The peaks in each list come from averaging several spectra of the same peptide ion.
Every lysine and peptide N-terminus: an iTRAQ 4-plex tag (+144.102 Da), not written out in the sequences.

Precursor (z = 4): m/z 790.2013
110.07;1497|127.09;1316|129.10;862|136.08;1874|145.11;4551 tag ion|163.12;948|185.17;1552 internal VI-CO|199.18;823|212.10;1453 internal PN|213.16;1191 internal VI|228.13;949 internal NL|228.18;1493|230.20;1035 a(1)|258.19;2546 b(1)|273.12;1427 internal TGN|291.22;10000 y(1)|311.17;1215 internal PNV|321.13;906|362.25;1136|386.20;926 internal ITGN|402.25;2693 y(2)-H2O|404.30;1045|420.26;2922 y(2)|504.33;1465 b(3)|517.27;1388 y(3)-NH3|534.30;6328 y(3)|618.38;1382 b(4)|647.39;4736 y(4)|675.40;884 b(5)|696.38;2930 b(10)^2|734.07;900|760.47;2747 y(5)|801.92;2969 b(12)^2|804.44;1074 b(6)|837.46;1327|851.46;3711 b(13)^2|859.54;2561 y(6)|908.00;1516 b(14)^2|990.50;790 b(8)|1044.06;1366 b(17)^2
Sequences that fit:
1. IVFNGEADEKPNVITGNLVVILNEK (confidence 99%)
Molecular formula: C134[13C]9H237N34[15N]3O42; Calculated monoisotopic mass: 3156.7760 Da; Bonds covered: 17 of 24

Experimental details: This one is from Plasmodium falciparum. Fragmented by HCD.